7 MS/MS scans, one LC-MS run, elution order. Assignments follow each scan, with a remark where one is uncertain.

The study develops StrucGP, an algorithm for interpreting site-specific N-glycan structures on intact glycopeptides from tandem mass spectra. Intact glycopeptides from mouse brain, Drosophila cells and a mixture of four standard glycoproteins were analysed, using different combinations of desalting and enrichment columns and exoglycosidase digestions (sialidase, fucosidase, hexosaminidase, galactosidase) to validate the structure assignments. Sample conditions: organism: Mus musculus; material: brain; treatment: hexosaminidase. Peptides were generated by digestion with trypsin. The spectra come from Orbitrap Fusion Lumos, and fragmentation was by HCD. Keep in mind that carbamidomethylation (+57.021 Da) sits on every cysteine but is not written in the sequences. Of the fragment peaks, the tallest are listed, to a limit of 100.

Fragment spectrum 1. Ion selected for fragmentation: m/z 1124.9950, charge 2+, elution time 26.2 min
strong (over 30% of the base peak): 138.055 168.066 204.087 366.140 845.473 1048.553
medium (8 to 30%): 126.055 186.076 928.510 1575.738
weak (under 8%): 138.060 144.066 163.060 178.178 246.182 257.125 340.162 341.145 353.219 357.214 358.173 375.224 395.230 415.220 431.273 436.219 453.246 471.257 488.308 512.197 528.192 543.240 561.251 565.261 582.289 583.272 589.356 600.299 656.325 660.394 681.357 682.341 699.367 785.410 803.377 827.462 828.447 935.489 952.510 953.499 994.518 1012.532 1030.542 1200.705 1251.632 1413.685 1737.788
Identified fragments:
- 246.182: y2 +VK
- 375.224: y3 +E
- 488.308: y4 +I
- 589.356: y5 +T
- 660.394: y6 +A
- 257.125: b3 +ANA
- 358.173: b4 +T
- 471.257: b5 +I
- 600.299: b6 +E
- 699.367: b7 +V
- 357.214: y3-H2O
- 340.162: b4-H2O
- 341.145: b4-NH3
- 453.246: b5-H2O
- 582.289: b6-H2O
- 583.272: b6-NH3
- 681.357: b7-H2O
- 682.341: b7-NH3
- 138.055: HexNAc fragment oxonium
- 144.066: HexNAc fragment oxonium
- 168.066: HexNAc-2H2O oxonium
- 186.076: HexNAc-H2O oxonium
- 204.087: HexNAc oxonium
- 366.140: HexHexNAc oxonium
- 512.197: HexHexNAcFuc oxonium
- 528.192: Hex2HexNAc oxonium
- 845.473: Y0
- 1048.553: Y1
- 1251.632: Y2
- 1413.685: Y3
- 1575.738: Y4
- 1737.788: Y5
- 415.220: ATIE internal
Match: AN(HexNAc3Hex4Fuc1)ATIEVK - very likely

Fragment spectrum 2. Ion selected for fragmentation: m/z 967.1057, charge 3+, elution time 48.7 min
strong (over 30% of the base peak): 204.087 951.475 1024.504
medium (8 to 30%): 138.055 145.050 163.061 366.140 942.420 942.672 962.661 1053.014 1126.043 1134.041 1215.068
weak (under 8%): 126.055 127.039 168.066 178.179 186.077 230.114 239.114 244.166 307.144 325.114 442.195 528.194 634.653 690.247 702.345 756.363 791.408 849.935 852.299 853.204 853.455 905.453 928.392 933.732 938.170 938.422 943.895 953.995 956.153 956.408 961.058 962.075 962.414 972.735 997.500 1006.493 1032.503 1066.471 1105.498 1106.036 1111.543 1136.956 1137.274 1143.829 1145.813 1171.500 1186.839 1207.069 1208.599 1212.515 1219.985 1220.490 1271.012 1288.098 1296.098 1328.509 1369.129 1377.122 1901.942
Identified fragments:
- 791.408: y6
- 905.453: y7 +N
- 239.114: b2 +TH
- 138.055: HexNAc fragment oxonium
- 168.066: HexNAc-2H2O oxonium
- 186.077: HexNAc-H2O oxonium
- 204.087: HexNAc oxonium
- 366.140: HexHexNAc oxonium
- 528.194: Hex2HexNAc oxonium
- 634.653: Y1^3
- 702.345: Y2^3
- 756.363: Y3^3
- 849.935: Y0^2
- 951.475: Y1^2
- 1024.504: Y1+Fuc^2
- 1053.014: Y2^2
- 1126.043: Y2+Fuc^2
- 1134.041: Y3^2
- 1215.068: Y4^2
- 1296.098: Y5^2
- 1901.942: Y1
Match: THN(HexNAc2Hex4Fuc1)LTNLNPDLQYR - very likely

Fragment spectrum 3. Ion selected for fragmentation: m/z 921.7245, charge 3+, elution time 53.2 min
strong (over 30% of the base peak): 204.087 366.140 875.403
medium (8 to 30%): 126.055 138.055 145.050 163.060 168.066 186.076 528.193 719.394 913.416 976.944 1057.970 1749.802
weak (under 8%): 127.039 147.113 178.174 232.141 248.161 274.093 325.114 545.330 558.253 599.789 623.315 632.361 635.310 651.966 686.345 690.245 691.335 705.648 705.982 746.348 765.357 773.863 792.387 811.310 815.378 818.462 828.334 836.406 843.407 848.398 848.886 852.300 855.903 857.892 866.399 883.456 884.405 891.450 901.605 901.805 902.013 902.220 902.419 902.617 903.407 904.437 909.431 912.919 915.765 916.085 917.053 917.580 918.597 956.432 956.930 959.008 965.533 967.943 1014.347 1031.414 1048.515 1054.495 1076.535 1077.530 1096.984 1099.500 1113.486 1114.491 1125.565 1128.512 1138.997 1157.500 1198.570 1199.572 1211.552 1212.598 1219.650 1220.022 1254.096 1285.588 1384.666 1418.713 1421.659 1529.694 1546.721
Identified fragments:
- 147.113: y1 +K
- 248.161: y2 +T
- 545.330: y5 +PSI
- 632.361: y6 +S
- 719.394: y7 +S
- 818.462: y8 +V
- 965.533: y9 +F
- 1125.565: y10 +C
- 1212.598: y11 +S
- 828.334: b7
- 811.310: b7-NH3
- 138.055: HexNAc fragment oxonium
- 168.066: HexNAc-2H2O oxonium
- 186.076: HexNAc-H2O oxonium
- 204.087: HexNAc oxonium
- 366.140: HexHexNAc oxonium
- 528.193: Hex2HexNAc oxonium
- 705.648: Y3^3
- 773.863: Y0^2
- 875.403: Y1^2
- 976.944: Y2^2
- 1057.970: Y3^2
- 1138.997: Y4^2
- 1220.022: Y5^2
- 1546.721: Y0
- 1749.802: Y1
- 705.982: Y3^3 13C
Match: GN(HexNAc2Hex5)YSCFVSSPSITK - very likely

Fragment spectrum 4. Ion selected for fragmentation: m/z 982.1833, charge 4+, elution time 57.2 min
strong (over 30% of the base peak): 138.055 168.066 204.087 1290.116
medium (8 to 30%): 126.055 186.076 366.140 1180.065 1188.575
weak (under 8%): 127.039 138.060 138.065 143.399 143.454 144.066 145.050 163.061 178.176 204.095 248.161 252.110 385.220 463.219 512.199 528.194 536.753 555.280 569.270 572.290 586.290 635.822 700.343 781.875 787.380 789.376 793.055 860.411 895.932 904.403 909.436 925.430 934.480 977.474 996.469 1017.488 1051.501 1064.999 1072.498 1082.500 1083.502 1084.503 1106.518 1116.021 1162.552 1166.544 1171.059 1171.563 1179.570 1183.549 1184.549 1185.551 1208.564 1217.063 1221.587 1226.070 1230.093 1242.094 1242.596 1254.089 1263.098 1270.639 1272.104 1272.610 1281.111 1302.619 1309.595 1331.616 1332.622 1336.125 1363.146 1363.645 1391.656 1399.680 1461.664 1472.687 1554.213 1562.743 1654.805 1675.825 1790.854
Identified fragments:
- 248.161: y2 +TK
- 385.220: y3 +H
- 977.474: y8
- 1106.518: y9 +E
- 252.110: b2 +HN
- 555.280: b4 +FR
- 925.430: b8
- 463.219: b8^2
- 1072.498: b9 +F
- 536.753: b9^2
- 1171.563: b10 +V
- 1270.639: b11 +V
- 635.822: b11^2
- 1399.680: b12 +E
- 700.343: b12^2
- 1562.743: b13 +Y
- 781.875: b13^2
- 1675.825: b14 +I
- 1790.854: b15 +D
- 895.932: b15^2
- 996.469: b17^2 +SN
- 1064.999: b18^2 +H
- 569.270: y5-NH3
- 138.055: HexNAc fragment oxonium
- 144.066: HexNAc fragment oxonium
- 168.066: HexNAc-2H2O oxonium
- 186.076: HexNAc-H2O oxonium
- 204.087: HexNAc oxonium
- 366.140: HexHexNAc oxonium
- 512.199: HexHexNAcFuc oxonium
- 528.194: Hex2HexNAc oxonium
- 860.411: Y1^3
- 1290.116: Y1^2
- 1363.146: Y1+Fuc^2
- 1391.656: Y2^2
- 1472.687: Y3^2
- 1363.645: Y1+Fuc^2 13C
Match: HNFRPGTDFVVEYIDSNHTK, glycosylated (about 1550 Da of glycan, composition uncertain) - very likely

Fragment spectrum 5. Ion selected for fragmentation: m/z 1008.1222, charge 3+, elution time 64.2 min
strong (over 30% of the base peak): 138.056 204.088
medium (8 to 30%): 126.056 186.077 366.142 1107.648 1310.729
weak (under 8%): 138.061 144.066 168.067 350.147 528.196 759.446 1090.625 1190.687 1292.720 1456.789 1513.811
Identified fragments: no assignments
Match: unidentified

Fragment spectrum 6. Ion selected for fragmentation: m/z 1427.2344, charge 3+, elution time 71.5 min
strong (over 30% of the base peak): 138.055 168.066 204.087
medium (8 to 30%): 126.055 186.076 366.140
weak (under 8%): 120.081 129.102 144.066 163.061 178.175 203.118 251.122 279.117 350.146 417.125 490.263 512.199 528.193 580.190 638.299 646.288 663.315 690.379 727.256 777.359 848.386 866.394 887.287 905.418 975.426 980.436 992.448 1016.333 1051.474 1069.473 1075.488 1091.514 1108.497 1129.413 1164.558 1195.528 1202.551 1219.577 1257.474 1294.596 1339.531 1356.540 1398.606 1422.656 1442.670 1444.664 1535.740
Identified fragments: no assignments
Match: none found

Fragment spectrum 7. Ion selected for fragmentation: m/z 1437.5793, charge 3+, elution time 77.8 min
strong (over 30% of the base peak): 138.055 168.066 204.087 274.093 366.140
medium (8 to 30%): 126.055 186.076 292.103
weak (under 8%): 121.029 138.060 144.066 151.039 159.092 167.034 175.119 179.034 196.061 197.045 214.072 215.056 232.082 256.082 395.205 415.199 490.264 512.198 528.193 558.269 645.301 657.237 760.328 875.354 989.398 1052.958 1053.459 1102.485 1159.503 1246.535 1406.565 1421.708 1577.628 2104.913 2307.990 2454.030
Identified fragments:
- 175.119: y1 +R
- 395.205: y3 +GY
- 558.269: y4 +Y
- 645.301: y5 +S
- 760.328: y6 +D
- 875.354: y7 +D
- 989.398: y8 +N
- 1102.485: y9 +L
- 1159.503: y10 +G
- 1246.535: y11 +S
- 1406.565: y12 +C
- 1577.628: y14 +GN
- 415.199: b3 +LDW
- 138.055: HexNAc fragment oxonium
- 144.066: HexNAc fragment oxonium
- 168.066: HexNAc-2H2O oxonium
- 186.076: HexNAc-H2O oxonium
- 204.087: HexNAc oxonium
- 274.093: NeuAc-H2O oxonium
- 292.103: NeuAc oxonium
- 366.140: HexHexNAc oxonium
- 512.198: HexHexNAcFuc oxonium
- 528.193: Hex2HexNAc oxonium
- 657.237: HexHexNAcNeuAc oxonium
- 1052.958: Y0^2
- 2104.913: Y0
- 2307.990: Y1
- 2454.030: Y1+Fuc
- 159.092: imm W
- 1053.459: Y0^2 13C
Match: LDWLGNCSGLNDDSYGYR plus an N-glycan near 2206 Da; its composition is open - very likely